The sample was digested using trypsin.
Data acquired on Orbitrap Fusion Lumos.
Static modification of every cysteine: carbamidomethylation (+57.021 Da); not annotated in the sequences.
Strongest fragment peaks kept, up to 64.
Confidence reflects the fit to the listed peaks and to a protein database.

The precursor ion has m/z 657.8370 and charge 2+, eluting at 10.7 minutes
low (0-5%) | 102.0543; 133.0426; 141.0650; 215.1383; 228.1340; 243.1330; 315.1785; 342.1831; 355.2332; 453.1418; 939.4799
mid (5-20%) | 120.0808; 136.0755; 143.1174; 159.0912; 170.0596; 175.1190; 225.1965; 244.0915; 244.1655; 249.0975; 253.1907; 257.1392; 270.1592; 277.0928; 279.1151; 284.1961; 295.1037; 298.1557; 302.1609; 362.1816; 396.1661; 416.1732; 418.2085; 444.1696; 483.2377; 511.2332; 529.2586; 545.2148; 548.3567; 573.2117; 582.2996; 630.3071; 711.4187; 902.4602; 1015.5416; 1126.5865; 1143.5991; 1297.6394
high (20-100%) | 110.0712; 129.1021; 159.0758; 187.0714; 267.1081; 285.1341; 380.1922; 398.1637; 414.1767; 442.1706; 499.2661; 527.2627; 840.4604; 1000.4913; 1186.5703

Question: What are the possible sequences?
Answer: KWCEYFILR
Est. probability: 99%

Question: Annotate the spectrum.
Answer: 175.1190 [y1] | 548.3567 [y4] | 711.4187 [y5] | 840.4604 [y6] | 1000.4913 [y7] | 1186.5703 [y8] | 315.1785 [b2] | 298.1557 [b2-17] | 453.1418 [CEY internal] | 102.0543 [immonium E] | 120.0808 [immonium F] | 133.0426 [immonium C(cam)] | 136.0755 [immonium Y] | 159.0912 [immonium W]

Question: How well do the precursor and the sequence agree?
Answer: The calculated m/z equals 657.8368; accordingly, the error equals +0.3 ppm.